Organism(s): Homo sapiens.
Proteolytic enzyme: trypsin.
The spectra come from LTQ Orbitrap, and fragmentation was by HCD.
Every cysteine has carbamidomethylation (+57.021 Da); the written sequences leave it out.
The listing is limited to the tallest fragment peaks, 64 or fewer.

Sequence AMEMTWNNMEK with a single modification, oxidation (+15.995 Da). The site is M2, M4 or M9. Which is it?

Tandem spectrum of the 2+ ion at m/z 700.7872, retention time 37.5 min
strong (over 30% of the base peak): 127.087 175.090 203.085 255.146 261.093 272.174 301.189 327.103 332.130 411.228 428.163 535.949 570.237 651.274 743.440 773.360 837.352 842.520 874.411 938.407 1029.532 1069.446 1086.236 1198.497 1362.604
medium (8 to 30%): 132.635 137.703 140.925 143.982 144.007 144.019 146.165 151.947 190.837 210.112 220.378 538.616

Agreement with y5 at 651.274, y6 at 837.352 and y7 at 938.407 is found for M9 but not for M4. There is a fit between b2 at 203.085, y5 at 651.274 and y7 at 938.407 and M9, and none between b2 at 203.085, y5 at 651.274 and y7 at 938.407 and M2. The modification is on M9: AMEMTWNNM[+15.9949]EK.

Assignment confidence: very high
Interpreted peaks: 175.09 = a2, 203.09 = b2, 332.13 = b3, 651.27 = y5, 773.36 = y6-CH4SO, 837.35 = y6, 874.41 = y7-CH4SO, 938.41 = y7, 1069.45 = y8, 1198.50 = y9